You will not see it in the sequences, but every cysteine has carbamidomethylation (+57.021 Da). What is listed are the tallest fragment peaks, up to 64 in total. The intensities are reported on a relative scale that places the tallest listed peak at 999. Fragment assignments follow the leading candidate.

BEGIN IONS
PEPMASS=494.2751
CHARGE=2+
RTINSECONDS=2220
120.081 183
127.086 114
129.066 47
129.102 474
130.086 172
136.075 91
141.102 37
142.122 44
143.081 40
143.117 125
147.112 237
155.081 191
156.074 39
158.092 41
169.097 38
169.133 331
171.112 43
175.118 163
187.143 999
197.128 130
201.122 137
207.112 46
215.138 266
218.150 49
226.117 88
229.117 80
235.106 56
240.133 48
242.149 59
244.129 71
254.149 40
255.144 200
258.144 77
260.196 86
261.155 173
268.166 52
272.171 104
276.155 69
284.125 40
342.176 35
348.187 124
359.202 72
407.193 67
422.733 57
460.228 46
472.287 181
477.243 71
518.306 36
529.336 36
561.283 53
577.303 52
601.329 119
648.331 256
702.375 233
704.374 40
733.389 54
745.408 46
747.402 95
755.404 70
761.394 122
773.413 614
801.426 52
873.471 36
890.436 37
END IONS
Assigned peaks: 175.118 is y1 +R, 272.171 is y2 +P, 359.202 is y3 +S, 472.287 is y4 +L, 601.329 is y5 +E, 702.375 is y6 +T, 773.413 is y7 +A, 215.138 is b2 +TL, 158.092 is y1-17, 255.144 is y2-17, 342.176 is y3-17, 755.404 is y7-18, 197.128 is b2-18, 268.166 is b3-18, 187.143 is a2, 201.122 is internal LS
Sequence: TLATELSPR
Reliability: 99%
Molecular formula: C42H74N12O15
Calculated monoisotopic mass: 986.5397 Da
Precursor error: -4.1 ppm
Matched intensity: 43%
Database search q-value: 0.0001
Residues whose order the peaks leave open: T1-L2

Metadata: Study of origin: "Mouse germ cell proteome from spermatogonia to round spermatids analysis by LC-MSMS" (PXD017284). The sample originates from Mus musculus. Experimental condition: material: male germ cells; fraction: fraction 2. Digestion: trypsin. Spectra from Q Exactive HF, fragmentation method HCD.